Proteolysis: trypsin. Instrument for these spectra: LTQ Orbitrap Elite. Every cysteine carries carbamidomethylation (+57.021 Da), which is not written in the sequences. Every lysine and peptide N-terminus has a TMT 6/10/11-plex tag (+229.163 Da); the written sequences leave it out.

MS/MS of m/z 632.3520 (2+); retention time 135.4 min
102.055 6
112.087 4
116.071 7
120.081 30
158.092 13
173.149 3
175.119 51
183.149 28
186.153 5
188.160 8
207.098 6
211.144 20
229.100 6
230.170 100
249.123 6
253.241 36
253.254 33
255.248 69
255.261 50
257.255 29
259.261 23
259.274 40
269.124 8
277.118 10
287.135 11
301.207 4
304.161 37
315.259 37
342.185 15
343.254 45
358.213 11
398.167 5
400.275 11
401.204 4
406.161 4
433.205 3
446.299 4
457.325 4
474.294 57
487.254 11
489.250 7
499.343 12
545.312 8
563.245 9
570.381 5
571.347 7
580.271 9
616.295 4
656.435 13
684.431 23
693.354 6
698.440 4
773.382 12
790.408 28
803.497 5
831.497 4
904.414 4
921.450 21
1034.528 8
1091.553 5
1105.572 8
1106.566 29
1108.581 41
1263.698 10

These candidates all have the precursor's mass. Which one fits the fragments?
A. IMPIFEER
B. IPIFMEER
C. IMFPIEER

A (IMPIFEER).

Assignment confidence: 99%
Annotation: E immonium (102.055); R-17 immonium (112.087); F immonium (120.081); y1-17 (158.092); y1 (175.119); cleaved tag (230.170); y2-17 (287.135); y2 (304.161); a1 (315.259); int. MPI (342.185); b1 (343.254); int. PIF (358.213); int. FEE (406.161); y3 (433.205); a2 (446.299); b2 (474.294); int. PIFE (487.254); int. MPIF (489.250); y4-17 (563.245); b3 (571.347); y4 (580.271); int. PIFEE (616.295); a4 (656.435); b4 (684.431); y5 (693.354); y6-17 (773.382); y6 (790.408); b5 (831.497); y7-17 (904.414); y7 (921.450); parent (1263.698)